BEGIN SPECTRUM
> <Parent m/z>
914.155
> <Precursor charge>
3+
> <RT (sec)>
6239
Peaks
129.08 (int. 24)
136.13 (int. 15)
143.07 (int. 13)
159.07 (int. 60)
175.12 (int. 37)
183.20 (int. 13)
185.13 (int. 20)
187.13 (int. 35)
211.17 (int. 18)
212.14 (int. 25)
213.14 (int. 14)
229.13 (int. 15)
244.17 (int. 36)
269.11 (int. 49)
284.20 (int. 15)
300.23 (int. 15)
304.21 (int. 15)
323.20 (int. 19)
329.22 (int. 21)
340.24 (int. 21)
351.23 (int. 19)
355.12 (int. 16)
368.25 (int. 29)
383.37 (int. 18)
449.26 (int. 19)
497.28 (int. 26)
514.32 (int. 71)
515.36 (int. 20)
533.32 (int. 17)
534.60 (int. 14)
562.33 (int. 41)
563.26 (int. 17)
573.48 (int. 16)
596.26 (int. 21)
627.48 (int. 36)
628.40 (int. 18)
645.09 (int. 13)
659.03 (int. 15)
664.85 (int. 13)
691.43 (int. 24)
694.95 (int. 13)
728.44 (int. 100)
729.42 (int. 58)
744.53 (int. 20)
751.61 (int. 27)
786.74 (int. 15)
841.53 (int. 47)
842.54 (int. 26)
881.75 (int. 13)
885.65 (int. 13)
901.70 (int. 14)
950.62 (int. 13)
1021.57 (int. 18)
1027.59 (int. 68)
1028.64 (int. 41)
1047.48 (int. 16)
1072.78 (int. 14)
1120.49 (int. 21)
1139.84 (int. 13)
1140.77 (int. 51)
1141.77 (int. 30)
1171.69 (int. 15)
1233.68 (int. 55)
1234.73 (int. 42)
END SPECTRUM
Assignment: SVGIDAEPHDVLPNGVLDAITLPIER (99%)
Elemental formula: C121H198N32O40; Monoisotopic mass: 2739.4443 Da; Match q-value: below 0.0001; From protein: 4-phosphopantetheinyl transferase (MSMEI_2585, I7FJX6); Location: 105-130
Peak assignments: {"159.07": "a2", "175.12": "y1", "187.13": "b2", "244.17": "b3", "304.21": "y2", "329.22": "a4", "497.28": "y4-NH3", "514.32": "y4", "515.36": "y4 13C", "627.48": "y5", "628.40": "y5 13C", "728.44": "y6", "729.42": "y6 13C", "751.61": "b15^2+", "841.53": "y7", "842.54": "y7 13C", "950.62": "b19^2+", "1021.57": "b10", "1027.59": "y9", "1028.64": "y9 13C", "1120.49": "b11", "1140.77": "y10", "1141.77": "y10 13C", "1233.68": "b12", "1234.73": "b12 13C"}

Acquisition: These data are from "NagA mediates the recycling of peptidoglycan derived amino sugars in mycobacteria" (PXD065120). Organism: Mycolicibacterium smegmatis. The sample: material: whole cells; medium: Middlebrook 7H9; time: mid-exponential phase (OD600 0.8); genotype: wild type. The enzyme used for digestion was trypsin. Measurements were performed with Orbitrap Fusion as the instrument. The fragment scans are low resolution (about ±0.5 m/z).